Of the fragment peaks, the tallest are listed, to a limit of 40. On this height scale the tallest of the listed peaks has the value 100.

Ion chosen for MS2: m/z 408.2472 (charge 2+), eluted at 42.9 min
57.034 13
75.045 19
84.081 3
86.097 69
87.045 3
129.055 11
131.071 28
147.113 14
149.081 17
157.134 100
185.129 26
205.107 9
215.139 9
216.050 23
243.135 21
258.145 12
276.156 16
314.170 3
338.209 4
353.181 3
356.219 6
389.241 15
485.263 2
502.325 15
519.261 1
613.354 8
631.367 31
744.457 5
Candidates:
1. ALELIEK (tentative, 45%)
2. ALEILEK (tentative, 45%)
3. AIEILEK (speculative, 10%)
Peaks accounted for (first sequence): 84.08 (imm(K-17)), 86.10 (imm(L/I)), 147.11 (y_1), 157.13 (a_2), 185.13 (b_2), 215.14 (int LE-28), 243.14 (int LE), 258.15 (y_2-18), 276.16 (y_2), 314.17 (b_3), 338.21 (int LEL-18), 356.22 (int LEL), 389.24 (y_3), 485.26 (int ELIE), 502.33 (y_4), 613.35 (y_5-18), 631.37 (y_5), 744.46 (y_6)

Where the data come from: The sample was obtained from Plasmodium falciparum 3D7. The sample: strain: 3D7. Proteolytic enzyme: trypsin. Instrument = Q Exactive HF-X; fragmentation = HCD.